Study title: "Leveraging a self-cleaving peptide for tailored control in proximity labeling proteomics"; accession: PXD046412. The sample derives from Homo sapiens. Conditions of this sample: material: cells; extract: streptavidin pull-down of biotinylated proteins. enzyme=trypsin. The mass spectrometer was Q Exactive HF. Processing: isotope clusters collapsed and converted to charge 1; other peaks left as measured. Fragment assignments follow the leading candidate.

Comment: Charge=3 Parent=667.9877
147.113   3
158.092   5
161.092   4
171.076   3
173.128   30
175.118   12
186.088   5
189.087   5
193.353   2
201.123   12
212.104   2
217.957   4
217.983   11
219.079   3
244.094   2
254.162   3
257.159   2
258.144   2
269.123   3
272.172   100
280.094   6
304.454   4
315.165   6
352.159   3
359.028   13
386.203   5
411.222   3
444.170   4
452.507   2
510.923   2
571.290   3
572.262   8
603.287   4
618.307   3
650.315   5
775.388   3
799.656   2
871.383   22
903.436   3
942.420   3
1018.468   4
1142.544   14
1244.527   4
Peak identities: y1 +R 175.12; y2 +P 272.17; y11 1142.54; b2 +TV 201.12; b3 +N 315.17; b4 +A 386.20; y1-NH3 158.09; y2-H2O 254.16; a2 173.13; internal NA 186.09; internal PGSSD 444.17
ID: TVNATGSSAAPGSSDKPSDPR - 90%
Modifications: none
Molecular formula: C80H132N26O34
Calculated mass: 2000.9399 Da
Intensity explained: 58%
Protein: Zinc finger CCCH domain-containing protein 4 (ZC3H4, Q9UPT8)
Position in protein: 1052-1072
Measured neutral mass: 2000.941 Da